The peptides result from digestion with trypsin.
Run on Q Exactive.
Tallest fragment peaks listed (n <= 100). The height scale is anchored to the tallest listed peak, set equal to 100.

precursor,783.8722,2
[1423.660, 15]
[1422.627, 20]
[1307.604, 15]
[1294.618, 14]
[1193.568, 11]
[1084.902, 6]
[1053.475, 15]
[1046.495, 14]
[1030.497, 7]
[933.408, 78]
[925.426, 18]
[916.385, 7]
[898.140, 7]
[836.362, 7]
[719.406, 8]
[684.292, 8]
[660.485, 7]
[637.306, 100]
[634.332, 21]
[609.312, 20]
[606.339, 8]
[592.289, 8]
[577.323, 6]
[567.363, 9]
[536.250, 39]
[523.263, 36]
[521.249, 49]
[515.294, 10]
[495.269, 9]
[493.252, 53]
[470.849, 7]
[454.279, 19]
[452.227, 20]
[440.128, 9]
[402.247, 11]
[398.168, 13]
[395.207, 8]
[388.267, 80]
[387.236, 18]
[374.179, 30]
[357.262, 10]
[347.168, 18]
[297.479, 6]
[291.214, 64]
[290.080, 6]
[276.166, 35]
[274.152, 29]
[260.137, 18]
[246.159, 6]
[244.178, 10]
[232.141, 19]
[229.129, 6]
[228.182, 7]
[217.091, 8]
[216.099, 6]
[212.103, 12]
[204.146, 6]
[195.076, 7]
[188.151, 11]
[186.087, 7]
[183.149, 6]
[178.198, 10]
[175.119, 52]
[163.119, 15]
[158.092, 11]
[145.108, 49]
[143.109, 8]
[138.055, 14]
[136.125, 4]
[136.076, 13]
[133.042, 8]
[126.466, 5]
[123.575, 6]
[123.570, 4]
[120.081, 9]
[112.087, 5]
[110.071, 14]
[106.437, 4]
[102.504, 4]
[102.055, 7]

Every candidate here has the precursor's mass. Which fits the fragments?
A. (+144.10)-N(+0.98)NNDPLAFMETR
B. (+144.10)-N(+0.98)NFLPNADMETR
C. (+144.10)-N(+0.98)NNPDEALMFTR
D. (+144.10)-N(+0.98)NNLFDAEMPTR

The peptide is (+144.10)-N(+0.98)NFLPNADMETR (B). Matched b and y fragment ions: 7 for A, 12 for B, 6 for C and 6 for D.

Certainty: 99%
Annotation: y8 = 933.41, a3 = 493.25, y1 = 175.12, tag ion = 145.11, b3 = 521.25, y4 = 536.25, y2 = 276.17, b2 = 374.18, b4 = 634.33, a1 = 232.14, b1 = 260.14, y11 = 1307.60, y9 = 1046.50, internal PNAD = 398.17, y1-NH3 = 158.09, y10 = 1193.57, F immonium = 120.08, a4 = 606.34, y7 = 836.36, y8-NH3 = 916.39, E immonium = 102.06, R-NH3 immonium = 112.09